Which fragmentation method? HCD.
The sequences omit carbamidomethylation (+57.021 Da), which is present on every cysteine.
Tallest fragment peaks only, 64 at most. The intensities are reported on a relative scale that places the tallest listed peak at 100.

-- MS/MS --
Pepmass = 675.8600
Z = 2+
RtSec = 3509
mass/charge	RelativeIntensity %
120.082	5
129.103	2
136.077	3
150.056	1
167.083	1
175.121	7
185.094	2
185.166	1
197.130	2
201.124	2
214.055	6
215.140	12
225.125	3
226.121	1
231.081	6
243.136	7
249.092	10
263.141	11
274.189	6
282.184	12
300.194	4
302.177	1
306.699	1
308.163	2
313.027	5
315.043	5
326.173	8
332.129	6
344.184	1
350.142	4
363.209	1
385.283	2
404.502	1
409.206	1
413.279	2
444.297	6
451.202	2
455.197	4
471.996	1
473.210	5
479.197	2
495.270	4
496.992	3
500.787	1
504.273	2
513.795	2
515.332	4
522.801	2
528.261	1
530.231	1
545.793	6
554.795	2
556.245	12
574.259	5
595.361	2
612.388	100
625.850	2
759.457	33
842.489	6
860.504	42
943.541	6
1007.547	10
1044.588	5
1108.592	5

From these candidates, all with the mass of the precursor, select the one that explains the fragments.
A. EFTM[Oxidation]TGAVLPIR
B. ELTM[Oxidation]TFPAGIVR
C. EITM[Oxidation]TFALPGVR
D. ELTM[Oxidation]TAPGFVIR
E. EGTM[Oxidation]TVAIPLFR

ELTM[Oxidation]TFPAGIVR, candidate B. For the b and y ions, the match counts are 1 for A, 14 for B, 12 for C, 9 for D and 1 for E.

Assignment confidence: 0.90
Explained peaks:
612.39	y6
860.50	y8
759.46	y7
215.14	a2
249.09	int. TM[Oxidation]
1007.55	y9
326.17	b3-H2O
175.12	y1
243.14	b2
332.13	int. TM[Oxidation]T-H2O
943.54	y9-CH4SO
842.49	y8-H2O
274.19	y2
231.08	int. TM[Oxidation]-H2O
444.30	y4
545.79	y10-H2O(2+)
1108.59	y10
120.08	imm. F
1044.59	y10-CH4SO
473.21	b4-H2O
574.26	b5-H2O
515.33	y5
350.14	int. TM[Oxidation]T
495.27	y9-H2O(2+)
225.13	b2-H2O
504.27	y9(2+)
554.80	y10(2+)
522.80	y10-CH4SO(2+)
595.36	y6-NH3
226.12	int. PAG
344.18	b3
306.70	y6(2+)